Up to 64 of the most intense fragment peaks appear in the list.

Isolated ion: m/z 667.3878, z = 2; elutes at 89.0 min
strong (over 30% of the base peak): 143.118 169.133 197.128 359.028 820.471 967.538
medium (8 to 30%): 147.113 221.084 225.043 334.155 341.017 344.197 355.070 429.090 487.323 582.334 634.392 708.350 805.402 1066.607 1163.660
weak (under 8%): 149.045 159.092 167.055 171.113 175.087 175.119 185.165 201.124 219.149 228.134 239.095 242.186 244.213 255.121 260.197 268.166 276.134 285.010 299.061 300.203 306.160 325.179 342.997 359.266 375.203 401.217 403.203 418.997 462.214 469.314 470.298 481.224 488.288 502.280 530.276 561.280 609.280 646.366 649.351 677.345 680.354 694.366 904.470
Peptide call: GIPVFWFQVLK
Estimated probability: 99%
Monoisotopic mass: 1332.7594 Da
Mass error: +1.2 ppm
Matched intensity: 47%
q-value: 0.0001
Taxon: Entamoeba histolytica
Observed mass: 1332.761 Da
Peak identities: 143.118 [a_2], 147.113 [y_1], 159.092 [Imm-W], 171.113 [b_2], 242.186 [y_2-H2O], 260.197 [y_2], 268.166 [b_3], 344.197 [PVF internal], 359.266 [y_3], 375.203 [FQV internal], 462.214 [WFQ internal], 469.314 [y_4-H2O], 470.298 [y_4-NH3], 481.224 [FWF internal], 487.323 [y_4], 488.288 [FQVL internal], 530.276 [PVFW internal], 561.280 [WFQV internal], 582.334 [y_9^2], 609.280 [FWFQ internal], 634.392 [y_5], 677.345 [PVFWF internal], 805.402 [PVFWFQ internal], 820.471 [y_6], 967.538 [y_7], 1066.607 [y_8], 1163.660 [y_9]

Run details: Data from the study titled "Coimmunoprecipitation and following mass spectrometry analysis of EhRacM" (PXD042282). Origin (species): Entamoeba histolytica HM-1:IMSS. Protease used: trypsin. The instrument was Orbitrap Fusion Lumos.